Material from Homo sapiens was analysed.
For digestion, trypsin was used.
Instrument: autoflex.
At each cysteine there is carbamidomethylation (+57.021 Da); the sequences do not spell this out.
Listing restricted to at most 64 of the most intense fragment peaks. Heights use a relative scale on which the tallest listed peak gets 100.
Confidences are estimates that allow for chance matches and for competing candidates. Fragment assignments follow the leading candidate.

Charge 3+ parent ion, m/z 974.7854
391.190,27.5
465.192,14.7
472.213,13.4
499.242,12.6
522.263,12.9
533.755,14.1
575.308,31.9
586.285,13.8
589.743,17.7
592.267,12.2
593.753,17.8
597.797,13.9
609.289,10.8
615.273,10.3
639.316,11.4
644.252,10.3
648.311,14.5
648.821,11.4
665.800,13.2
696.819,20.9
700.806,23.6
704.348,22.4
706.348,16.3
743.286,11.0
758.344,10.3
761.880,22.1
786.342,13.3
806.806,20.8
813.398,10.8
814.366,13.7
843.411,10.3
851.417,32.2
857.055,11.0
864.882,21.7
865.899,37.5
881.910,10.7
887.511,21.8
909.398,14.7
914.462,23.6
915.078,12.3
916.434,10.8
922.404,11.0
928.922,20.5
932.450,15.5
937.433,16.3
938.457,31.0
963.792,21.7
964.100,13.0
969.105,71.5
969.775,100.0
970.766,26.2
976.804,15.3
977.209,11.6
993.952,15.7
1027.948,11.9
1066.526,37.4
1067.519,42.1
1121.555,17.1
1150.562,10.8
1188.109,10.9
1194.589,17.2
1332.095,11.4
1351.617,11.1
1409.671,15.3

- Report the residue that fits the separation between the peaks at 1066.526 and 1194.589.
  The gap comes to 128.063. The residue that fits is glutamine (Q), residue mass 128.059.

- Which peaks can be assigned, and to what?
  391.190 [y3], 575.308 [y5], 704.348 [y6], 851.417 [y7], 938.457 [y8], 1066.526 [y9], 533.755 [y9^2], 1194.589 [y10], 597.797 [y10^2], 648.311 [y11^2], 1409.671 [y12], 761.880 [y13^2], 743.286 [b7], 465.192 [b8^2], 593.753 [b11^2], 700.806 [b13^2], 814.366 [b15^2], 864.882 [b16^2], 928.922 [b17^2], 639.316 [y11-18^2], 696.819 [y12-17^2], 932.450 [y17-17^2], 1027.948 [b19-17^2], 969.105 [precursor-17^3], 472.213 [internal NTQQ]

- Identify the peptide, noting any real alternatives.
  SHPGFGCWLSGVDINTQQSFEALSER
How sure: 0.99
Other contenders: none

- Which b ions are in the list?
  b7, b8, b11, b13, b15, b16 and b17.

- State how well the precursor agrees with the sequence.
  Theoretical m/z 974.7874; mass error -2.0 ppm.